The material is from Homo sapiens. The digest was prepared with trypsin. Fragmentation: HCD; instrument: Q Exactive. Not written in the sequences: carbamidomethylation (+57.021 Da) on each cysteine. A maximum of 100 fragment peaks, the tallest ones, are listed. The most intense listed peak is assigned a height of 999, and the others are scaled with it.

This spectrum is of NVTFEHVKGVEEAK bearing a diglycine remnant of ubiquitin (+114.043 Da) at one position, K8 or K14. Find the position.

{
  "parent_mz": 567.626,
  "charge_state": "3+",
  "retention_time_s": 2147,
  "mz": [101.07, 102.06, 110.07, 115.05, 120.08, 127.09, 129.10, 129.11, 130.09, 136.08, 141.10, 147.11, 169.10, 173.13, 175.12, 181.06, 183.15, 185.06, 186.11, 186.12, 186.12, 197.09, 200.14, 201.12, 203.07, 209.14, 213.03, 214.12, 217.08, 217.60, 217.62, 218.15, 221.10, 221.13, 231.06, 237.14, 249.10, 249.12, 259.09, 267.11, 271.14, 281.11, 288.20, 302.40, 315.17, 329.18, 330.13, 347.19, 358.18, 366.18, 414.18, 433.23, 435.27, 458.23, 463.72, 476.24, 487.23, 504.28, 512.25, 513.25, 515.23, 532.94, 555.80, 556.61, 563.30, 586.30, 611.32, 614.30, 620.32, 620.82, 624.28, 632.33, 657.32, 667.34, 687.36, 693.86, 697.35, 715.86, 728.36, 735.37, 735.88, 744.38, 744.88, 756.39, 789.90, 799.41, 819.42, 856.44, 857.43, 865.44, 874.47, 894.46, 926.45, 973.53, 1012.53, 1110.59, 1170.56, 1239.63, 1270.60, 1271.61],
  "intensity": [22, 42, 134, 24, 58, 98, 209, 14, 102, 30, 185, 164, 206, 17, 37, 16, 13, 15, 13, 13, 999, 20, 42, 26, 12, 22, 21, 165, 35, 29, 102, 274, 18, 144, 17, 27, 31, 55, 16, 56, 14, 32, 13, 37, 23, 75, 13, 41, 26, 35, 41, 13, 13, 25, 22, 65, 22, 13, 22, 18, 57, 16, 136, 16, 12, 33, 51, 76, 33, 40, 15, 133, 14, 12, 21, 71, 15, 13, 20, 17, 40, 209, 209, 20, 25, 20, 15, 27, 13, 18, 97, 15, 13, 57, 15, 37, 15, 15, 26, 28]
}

The ions y(1)+ at 147.11, y(2)+ at 218.15 and y(6)+ at 632.33 fit K8 and not K14. Position of the modification: K8. Written out: NVTFEHVK[+114.0429]GVEEAK.

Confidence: very high
Fragment annotation: y(1)+ (147.11); y(2)+ (218.15); y(3)+ (347.19); y(4)+ (476.24); y(6)+ (632.33); y(7)+ (874.47); y(8)+ (973.53); y(9)+ (1110.59); y(9)++ (555.80); y(10)+ (1239.63); y(10)++ (620.32); y(11)++ (693.86); y(12)++ (744.38); b(2)+ (214.12); b(3)+ (315.17); y(1)-H2O+ (129.10); y(1)-NH3+ (130.09); y(2)-H2O+ (200.14); y(2)-NH3+ (201.12); y(3)-H2O+ (329.18); y(4)-H2O+ (458.23); y(7)-NH3+ (857.43); y(10)-H2O++ (611.32); y(12)-H2O++ (735.37); b(2)-NH3+ (197.09); a(2)+ (186.12); internal-HV-CO (209.14); internal-TF-CO (221.13); internal-HV (237.14); internal-EH-H2O (249.10); internal-TF (249.12); internal-EE (259.09); internal-EH (267.11); internal-EEA (330.13); internal-EHV (366.18); internal-FEH (414.18); internal-FEHV (513.25); internal-TFEH (515.23); imm. E (102.06); imm. H (110.07); imm. F (120.08); y(10)++ 13C (620.82); y(12)++ 13C (744.88)